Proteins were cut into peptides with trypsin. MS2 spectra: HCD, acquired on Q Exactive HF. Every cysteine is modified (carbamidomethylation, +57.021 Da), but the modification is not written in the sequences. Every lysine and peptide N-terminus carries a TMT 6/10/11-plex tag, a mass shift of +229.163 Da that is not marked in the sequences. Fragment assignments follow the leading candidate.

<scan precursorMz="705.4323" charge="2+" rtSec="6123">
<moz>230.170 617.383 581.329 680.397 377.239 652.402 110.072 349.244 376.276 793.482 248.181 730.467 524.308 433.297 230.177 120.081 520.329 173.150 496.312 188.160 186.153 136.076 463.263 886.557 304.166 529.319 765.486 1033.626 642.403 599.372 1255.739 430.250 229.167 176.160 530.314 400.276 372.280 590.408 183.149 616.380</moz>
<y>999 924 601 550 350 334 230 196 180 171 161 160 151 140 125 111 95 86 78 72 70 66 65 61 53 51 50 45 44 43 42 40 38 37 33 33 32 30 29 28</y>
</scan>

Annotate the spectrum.
230.170 intact tag, 617.383 y4, 581.329 b3, 680.397 b4, 377.239 b1, 652.402 a4, 349.244 a1, 376.276 y1, 793.482 b5, 730.467 y5, 524.308 b2, 433.297 y2, 120.081 imm. F, 520.329 y3, 496.312 a2, 886.557 y7, 304.166 internal FGV, 765.486 a5, 1033.626 y8, 599.372 y4-H2O

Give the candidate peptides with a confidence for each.
FFGVIPSGK [almost certain, 99%]

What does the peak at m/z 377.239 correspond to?
Peak m/z 377.239 -> b1: the first residue (F), charge 1+.

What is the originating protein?
Replication factor C subunit 1 (RFC1, P35251), residues 6 to 14.